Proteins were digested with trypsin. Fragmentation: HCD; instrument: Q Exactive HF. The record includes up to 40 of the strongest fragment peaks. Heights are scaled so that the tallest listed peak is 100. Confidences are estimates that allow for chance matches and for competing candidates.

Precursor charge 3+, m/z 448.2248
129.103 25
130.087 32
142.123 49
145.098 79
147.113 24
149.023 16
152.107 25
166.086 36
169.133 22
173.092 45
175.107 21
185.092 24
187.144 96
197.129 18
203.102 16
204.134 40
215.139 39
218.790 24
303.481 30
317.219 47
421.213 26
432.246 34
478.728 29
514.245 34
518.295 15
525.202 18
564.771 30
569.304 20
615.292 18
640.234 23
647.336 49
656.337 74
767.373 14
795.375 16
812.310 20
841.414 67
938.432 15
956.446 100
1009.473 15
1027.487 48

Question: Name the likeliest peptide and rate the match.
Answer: LTTADGQSHDLGK, 99%

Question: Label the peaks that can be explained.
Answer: 129.103 is y1-H2O, 130.087 is y1-NH3, 145.098 is internal TA-CO, 147.113 is y1, 173.092 is internal TA, 175.107 is internal TT-CO, 185.092 is internal TT-H2O, 187.144 is a2, 197.129 is b2-H2O, 203.102 is internal TT, 204.134 is y2, 215.139 is b2, 317.219 is y3, 421.213 is y8++, 432.246 is y4, 478.728 is y9++, 514.245 is y10++, 564.771 is y11++, 569.304 is y5, 615.292 is y12++, 656.337 is y6, 767.373 is y7-NH3, 841.414 is y8, 938.432 is y9-H2O, 956.446 is y9, 1009.473 is y10-H2O, 1027.487 is y10

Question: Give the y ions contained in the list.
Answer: y1, y2, y3, y4, y5, y6, y8, y9, y10, y11 and y12.

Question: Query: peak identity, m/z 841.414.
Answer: The ion at m/z 841.414 is y8, corresponding to the last 8 residues (GQSHDLGK), charge 1+.

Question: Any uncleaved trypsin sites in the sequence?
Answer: Count: 0.